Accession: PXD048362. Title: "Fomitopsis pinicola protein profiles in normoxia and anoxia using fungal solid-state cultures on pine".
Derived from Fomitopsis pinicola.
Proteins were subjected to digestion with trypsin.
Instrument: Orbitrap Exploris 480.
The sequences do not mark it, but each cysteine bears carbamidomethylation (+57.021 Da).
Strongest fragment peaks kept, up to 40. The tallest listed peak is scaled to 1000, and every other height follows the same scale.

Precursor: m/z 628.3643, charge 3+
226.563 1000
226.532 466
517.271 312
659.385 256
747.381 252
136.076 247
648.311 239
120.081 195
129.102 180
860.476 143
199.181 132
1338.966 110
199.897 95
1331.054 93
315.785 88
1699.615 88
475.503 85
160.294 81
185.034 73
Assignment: AKPSQVVLSLLVMGEVGR - low, 60% or something unlisted - low, 40%
Precursor neutral mass: 1882.071 Da
Interpreted peaks:
517.271 → y5
648.311 → y6
747.381 → y7
860.476 → y8